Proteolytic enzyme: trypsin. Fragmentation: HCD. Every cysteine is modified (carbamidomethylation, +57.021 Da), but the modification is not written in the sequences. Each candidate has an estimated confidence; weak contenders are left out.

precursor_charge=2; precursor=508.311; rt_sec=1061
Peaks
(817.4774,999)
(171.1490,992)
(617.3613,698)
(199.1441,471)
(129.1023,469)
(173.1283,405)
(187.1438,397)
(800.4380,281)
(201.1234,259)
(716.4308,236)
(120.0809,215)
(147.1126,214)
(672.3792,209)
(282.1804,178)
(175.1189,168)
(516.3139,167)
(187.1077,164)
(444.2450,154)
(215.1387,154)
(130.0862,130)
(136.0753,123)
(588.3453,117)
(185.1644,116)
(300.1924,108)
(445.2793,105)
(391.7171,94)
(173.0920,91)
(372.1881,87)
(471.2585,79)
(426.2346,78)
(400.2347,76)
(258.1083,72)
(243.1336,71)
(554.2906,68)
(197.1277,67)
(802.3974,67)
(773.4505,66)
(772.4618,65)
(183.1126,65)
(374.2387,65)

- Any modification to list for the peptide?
  Modifications to report: none.

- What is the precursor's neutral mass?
  The neutral mass is 1014.607 Da, from (m/z − 1.00728) × 2.

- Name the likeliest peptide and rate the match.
  1. VVTVTAAQVK | 99%

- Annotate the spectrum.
  817.4774  y8
171.1490  a2
617.3613  y6
199.1441  b2
129.1023  y1-18
173.1283  int VT-28
201.1234  int VT
716.4308  y7
147.1126  y1
282.1804  b3-18
516.3139  y5
130.0862  y1-17
300.1924  b3
445.2793  y4
173.0920  int TA
372.1881  int TAAQ
400.2347  y8-18^2
183.1126  int VT-18
374.2387  y3

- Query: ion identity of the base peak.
  m/z 817.4774 is y8: the last 8 residues (TVTAAQVK), charge 1+.